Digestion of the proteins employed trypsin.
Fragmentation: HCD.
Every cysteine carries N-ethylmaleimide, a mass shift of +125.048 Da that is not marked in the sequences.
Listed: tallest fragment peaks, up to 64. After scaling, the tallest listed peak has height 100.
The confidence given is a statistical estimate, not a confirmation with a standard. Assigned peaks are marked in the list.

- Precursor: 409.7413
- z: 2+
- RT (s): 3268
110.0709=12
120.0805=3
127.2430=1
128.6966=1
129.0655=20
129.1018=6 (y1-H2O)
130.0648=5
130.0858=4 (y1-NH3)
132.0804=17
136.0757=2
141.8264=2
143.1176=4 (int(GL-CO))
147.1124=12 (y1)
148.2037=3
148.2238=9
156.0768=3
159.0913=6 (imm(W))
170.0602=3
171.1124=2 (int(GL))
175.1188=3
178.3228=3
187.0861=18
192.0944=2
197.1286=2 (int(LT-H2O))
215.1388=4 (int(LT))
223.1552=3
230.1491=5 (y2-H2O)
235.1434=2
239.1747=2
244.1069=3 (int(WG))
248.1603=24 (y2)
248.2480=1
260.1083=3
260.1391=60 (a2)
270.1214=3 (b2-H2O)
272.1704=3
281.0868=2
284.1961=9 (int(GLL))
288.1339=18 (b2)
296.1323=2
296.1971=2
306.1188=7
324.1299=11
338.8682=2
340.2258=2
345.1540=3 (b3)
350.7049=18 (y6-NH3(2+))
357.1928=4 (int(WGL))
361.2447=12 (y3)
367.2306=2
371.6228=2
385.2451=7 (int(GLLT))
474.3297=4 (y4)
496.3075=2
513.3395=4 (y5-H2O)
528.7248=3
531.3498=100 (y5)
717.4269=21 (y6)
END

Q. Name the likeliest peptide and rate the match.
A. TWGLLTK [99%]

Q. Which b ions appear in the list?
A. b2 and b3.

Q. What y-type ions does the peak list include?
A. y1, y2, y3, y4, y5 and y6.

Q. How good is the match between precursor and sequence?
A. We calculate m/z 409.7422, so the error is -2.1 ppm.

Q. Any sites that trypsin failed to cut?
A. There are none.